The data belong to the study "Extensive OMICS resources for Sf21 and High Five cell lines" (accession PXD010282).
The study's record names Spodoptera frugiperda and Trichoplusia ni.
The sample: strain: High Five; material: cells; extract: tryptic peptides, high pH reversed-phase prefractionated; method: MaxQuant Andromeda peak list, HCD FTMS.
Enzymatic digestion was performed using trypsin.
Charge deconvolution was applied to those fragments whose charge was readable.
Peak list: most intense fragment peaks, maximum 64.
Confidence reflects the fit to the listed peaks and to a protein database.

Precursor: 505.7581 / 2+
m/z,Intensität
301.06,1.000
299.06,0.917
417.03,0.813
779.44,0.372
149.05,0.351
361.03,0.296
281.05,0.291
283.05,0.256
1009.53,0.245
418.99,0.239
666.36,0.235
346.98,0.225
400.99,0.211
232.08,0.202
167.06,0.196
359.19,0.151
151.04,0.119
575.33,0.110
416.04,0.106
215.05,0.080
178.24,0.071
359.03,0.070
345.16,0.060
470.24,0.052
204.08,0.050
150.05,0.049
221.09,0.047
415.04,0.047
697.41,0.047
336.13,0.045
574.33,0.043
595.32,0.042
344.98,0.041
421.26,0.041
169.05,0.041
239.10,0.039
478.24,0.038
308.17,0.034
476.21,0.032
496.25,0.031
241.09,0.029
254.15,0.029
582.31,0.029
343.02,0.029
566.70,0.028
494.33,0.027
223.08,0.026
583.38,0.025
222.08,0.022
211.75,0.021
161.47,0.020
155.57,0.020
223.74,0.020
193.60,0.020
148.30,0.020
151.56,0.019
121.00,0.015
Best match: AC(cam)LAVHPDK
Confidence: 99%
Mods: carbamidomethylation on C2
Backbone bonds with an ion: 6 of 8
Order taken from the database: P7-K9
Fragment assignments:
359.19 y3
496.25 y4
595.32 y5
666.36 y6
779.44 y7
470.24 y8^2
232.08 b2
345.16 b3
478.24 y4-H2O
204.08 a2